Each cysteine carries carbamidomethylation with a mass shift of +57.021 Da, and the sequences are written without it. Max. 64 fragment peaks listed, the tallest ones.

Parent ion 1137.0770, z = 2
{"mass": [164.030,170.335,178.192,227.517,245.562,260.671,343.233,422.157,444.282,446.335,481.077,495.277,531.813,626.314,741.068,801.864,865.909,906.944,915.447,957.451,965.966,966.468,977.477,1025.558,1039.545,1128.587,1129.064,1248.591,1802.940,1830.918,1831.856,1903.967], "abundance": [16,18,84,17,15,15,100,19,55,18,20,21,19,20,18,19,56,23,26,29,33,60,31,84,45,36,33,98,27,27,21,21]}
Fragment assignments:
y3 +PVK	343.233
y4 +T	444.282
y9	1025.558
b4	495.277
b5 +M	626.314
b8 +HVD	977.477
b10 +RD	1248.591
b13^2 +PQE	801.864
b14^2 +Q	865.909
b15^2 +V	915.447
b16^2 +T	965.966
b15-NH3^2	906.944
b16-NH3^2	957.451
precursor-NH3^2	1128.587
b16^2 M+1	966.468
Best hit: LMLHMHVDRDPQEQVTPVK
Confidence: 90%
PTMs: none
Molecular formula: C98H161N29O29S2
Mass error: -2.7 ppm
Share of listed intensity explained: 61%
Protein match: Inositol 1,4,5-trisphosphate-gated calcium channel ITPR1 (ITPR1, Q14643)
Precursor neutral mass: 2272.139 Da
Order not fixed by the main ion series: L1-H4, H6-D8, R9-D10, P11-E13, P17-K19

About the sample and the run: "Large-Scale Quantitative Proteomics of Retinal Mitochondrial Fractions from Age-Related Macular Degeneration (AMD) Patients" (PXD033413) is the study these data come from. Organism: Homo sapiens. Recorded for this sample: material: retinal pigment epithelium, organelle-enriched fraction; clinical group: early AMD (Minnesota Grading System stage 2). The protease used was trypsin. Measured on Orbitrap Fusion Lumos.